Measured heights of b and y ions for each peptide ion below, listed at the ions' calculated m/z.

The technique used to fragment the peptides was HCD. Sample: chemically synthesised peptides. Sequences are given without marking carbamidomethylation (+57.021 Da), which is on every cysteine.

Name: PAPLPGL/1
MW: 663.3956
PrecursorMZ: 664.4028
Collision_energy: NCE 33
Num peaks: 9
169.097 25 b2
266.150 37 b3
286.176 100 y3
379.234 35 b4
399.260 5 y4
476.287 3 b5
496.313 16 y5
533.308 1 b6
567.350 5 y6

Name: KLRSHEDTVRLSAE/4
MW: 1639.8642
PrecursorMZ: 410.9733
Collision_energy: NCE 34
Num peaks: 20
148.060 100 y1
219.098 5 y2
242.186 2 b2
289.487 2 b7(3+)
311.693 37 b5(2+)
376.214 27 b6(2+)
398.287 2 b3
408.227 42 b10(3+)
433.728 24 b7(2+)
445.921 15 b11(3+)
474.932 100 b12(3+)
484.251 12 b8(2+)
498.611 15 b13(3+)
533.786 5 b9(2+)
575.315 5 y5
611.836 10 b10(2+)
622.378 10 b5
668.378 7 b11(2+)
711.894 32 b12(2+)
866.448 2 b7

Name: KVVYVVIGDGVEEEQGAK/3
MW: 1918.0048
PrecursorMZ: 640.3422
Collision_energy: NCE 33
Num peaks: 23
147.113 15 y1
218.150 4 y2
228.171 2 b2
275.171 23 y3
327.239 11 b3
344.723 2 b6(2+)
403.230 15 y4
490.302 11 b4
532.273 21 y5
589.371 44 b5
661.315 37 y6
688.439 66 b6
790.358 100 y7
801.523 15 b7
858.545 3 b8
889.426 7 y8
946.448 18 y9
973.572 3 b9
1030.593 20 b10
1061.475 11 y10
1118.496 24 y11
1129.662 3 b11
1231.580 4 y12

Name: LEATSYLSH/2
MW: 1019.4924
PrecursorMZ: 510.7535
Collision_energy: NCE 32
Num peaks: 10
156.077 100 y1
243.109 47 y2
243.134 51 b2
314.171 5 b3
356.193 15 y3
519.256 12 y4
606.288 20 y5
707.336 19 y6
778.373 44 y7
907.416 7 y8

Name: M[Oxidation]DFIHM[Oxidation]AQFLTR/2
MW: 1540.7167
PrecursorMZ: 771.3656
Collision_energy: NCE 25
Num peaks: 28
175.119 23 y1
263.070 40 b2
276.167 20 y2
389.251 16 y3
410.138 87 b3
503.710 2 b8(2+)
510.258 64 y8(2+)
523.222 33 b4
536.319 24 y4
566.800 19 y9(2+)
577.244 3 b9(2+)
640.334 86 y10(2+)
660.281 44 b5
664.378 22 y5
684.310 2 b11(2+)
697.848 8 y11(2+)
735.415 60 y6
807.316 20 b6
878.354 10 b7
882.450 59 y7
1006.412 10 b8
1019.509 100 y8
1132.593 20 y9
1153.480 8 b9
1266.565 6 b10
1279.662 3 y10
1367.612 3 b11
1394.688 2 y11

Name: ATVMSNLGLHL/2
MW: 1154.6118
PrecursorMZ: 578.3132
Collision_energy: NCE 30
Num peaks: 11
173.092 31 b2
269.161 44 y2
272.160 11 b3
382.245 6 y3
439.266 28 y4
492.271 5 y9(2+)
552.350 15 y5
666.393 19 y6
753.425 96 y7
884.466 100 y8
983.534 33 y9

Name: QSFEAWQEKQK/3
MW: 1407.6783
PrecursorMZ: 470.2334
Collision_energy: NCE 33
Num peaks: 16
147.113 100 y1
216.098 17 b2
275.171 38 y2
330.687 6 y5(2+)
403.266 36 y3
423.727 66 y6(2+)
459.246 100 y7(2+)
523.767 62 y8(2+)
532.309 74 y4
563.246 9 b5
597.301 40 y9(2+)
631.794 6 b10(2+)
660.367 74 y5
846.447 38 y6
917.484 36 y7
1046.526 13 y8

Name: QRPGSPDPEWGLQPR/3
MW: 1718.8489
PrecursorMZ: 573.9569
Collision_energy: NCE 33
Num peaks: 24
175.119 5 y1
263.640 2 b5(2+)
272.172 21 y2
285.167 15 b2
369.680 2 b7(2+)
378.711 5 y6(2+)
382.220 2 b3
400.230 12 y3
418.206 6 b8(2+)
439.241 4 b4
491.759 25 y8(2+)
513.314 14 y4
526.273 36 b5
570.336 85 y5
575.767 3 b10(2+)
604.278 4 b11(2+)
738.353 100 b7
756.415 74 y6
835.406 2 b8
885.458 15 y7
964.448 37 b9
982.510 19 y8
1097.537 2 y9
1207.549 2 b11

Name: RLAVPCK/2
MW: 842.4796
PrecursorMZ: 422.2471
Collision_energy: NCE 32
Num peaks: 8
147.113 13 y1
269.179 2 b5(2+)
307.143 12 y2
341.230 10 b3
404.196 25 y3
440.298 100 b4
537.351 2 b5
697.381 12 b6